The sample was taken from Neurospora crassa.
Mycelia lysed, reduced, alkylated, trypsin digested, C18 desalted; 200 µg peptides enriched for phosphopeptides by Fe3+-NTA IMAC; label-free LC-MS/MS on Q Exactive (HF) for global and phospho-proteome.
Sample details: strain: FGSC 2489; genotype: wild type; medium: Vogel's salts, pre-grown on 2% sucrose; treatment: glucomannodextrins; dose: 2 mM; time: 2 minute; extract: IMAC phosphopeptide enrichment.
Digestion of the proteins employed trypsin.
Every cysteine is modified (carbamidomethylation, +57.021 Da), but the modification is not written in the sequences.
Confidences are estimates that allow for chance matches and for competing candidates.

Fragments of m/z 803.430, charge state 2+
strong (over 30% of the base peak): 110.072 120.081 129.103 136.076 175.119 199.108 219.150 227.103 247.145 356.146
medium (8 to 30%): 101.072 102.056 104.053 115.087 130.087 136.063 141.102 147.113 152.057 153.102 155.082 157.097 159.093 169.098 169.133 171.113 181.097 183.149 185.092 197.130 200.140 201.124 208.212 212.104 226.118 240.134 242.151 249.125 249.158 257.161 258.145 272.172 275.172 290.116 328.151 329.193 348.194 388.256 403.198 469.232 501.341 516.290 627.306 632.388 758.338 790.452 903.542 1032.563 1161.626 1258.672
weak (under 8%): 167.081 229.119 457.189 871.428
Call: VFTPEEISAMILQK (prob. 0.99)
Modified residues: none; Chemical formula: C73H120N16O22S; Calculated monoisotopic mass: 1604.8484 Da; Matched intensity: 52%; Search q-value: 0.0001; Organism: Neurospora crassa; Order not fixed by the main ion series: V1-F2, S8-A9
Assigned peaks: 147.113 is y(1), 275.172 is y(2), 388.256 is y(3), 501.341 is y(4), 632.388 is y(5), 790.452 is y(7), 903.542 is y(8), 1161.626 is y(10), 1258.672 is y(11), 247.145 is b(2), 348.194 is b(3), 129.103 is y(1)-H2O, 130.087 is y(1)-NH3, 257.161 is y(2)-H2O, 258.145 is y(2)-NH3, 219.150 is a(2), 290.116 is internal-SAM, 328.151 is internal-TPE, 356.146 is internal-PEE, 469.232 is internal-PEEI, 101.072 is immonium Q, 102.056 is immonium E, 104.053 is immonium M, 120.081 is immonium F